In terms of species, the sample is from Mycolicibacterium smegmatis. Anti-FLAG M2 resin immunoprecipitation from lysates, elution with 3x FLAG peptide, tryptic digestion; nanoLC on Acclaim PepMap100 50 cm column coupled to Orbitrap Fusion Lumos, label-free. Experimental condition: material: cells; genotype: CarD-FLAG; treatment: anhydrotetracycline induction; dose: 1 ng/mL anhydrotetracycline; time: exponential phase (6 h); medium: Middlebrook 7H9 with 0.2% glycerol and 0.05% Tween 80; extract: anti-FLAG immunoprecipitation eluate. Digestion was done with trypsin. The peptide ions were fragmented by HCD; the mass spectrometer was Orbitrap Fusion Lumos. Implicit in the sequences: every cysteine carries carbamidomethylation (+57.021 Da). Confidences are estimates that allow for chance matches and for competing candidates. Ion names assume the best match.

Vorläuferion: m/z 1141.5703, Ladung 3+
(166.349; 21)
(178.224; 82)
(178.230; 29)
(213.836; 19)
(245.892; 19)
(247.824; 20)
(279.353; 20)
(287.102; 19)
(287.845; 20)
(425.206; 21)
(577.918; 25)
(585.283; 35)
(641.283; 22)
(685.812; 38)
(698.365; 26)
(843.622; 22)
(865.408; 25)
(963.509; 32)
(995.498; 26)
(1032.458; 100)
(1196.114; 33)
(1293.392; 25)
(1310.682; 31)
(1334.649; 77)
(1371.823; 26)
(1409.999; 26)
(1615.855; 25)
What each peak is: {"963.509": "y9", "1334.649": "y13", "1196.114": "y23^2+", "425.206": "b4", "641.283": "b6 +TD", "1032.458": "b9 +YVE", "585.283": "int PGTTVE"}
Candidates, best first:
* APQQTDYVEPGTTVELLFVAANDSTEGSNKLK	weak, 60%